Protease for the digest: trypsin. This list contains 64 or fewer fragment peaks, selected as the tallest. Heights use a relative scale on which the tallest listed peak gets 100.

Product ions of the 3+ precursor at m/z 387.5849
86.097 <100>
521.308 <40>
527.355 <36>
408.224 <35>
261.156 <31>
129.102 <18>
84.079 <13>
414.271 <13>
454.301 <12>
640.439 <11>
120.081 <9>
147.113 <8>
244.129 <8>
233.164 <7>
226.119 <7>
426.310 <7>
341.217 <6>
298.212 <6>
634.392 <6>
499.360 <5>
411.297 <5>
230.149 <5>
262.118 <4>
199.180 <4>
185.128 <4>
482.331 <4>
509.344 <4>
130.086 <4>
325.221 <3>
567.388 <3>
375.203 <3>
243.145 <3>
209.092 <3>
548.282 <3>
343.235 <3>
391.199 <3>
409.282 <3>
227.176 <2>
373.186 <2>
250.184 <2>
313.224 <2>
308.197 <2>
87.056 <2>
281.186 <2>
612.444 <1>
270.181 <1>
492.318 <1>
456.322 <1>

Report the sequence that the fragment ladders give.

The precursor ion (m/z 387.5849, charge 3+) has a neutral mass of 1159.733 Da.

Beginning at water plus a proton (19.018), read the y ions from the C-terminus:
y1 147.113: +128.095 = K
y2 261.156: +114.043 = N
y3 408.224: +147.068 = F
y4 521.308: +113.084 = L/I
y5 634.392: +113.084 = L/I
Difference between MH+ and the last y ion: 526.35 = a gap, left open

b-ion ladder, read starting at the N-terminus, from a single proton (1.007):
b2 230.149: +229.142 = possibly K + T
b3 343.235: +113.086 = L/I
b4 414.271: +71.036 = A
b5 527.355: +113.084 = L/I
b6 640.439: +113.084 = L/I

The steps fix [229.142 Da]LALLLFNK, where a mass stands for residues that they leave open. Leu and Ile weigh the same, so both are written L.

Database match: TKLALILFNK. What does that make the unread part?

TK accounts for the 229.142 gap (calc. 229.143).
The whole peptide comes to 1159.733 Da, against 1159.733 measured.

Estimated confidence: almost certain, 99%
Interpreted peaks: 86.097 = imm L/I, 521.308 = y4, 527.355 = b5, 408.224 = y3, 261.156 = y2, 129.102 = y1-18, 414.271 = b4, 640.439 = b6, 120.081 = imm F, 147.113 = y1, 244.129 = y2-17, 426.310 = internal-KLAL, 298.212 = internal-LAL, 634.392 = y5, 499.360 = a5, 411.297 = internal-LALI, 230.149 = b2, 262.118 = internal-FN, 199.180 = internal-LI-28, 185.128 = internal-LA, 509.344 = b5-18, 130.086 = y1-17, 325.221 = b3-18, 375.203 = internal-LFN, 243.145 = y2-18, 343.235 = b3, 391.199 = y3-17, 227.176 = internal-LI, 313.224 = internal-KLA, 87.056 = imm N, 612.444 = a6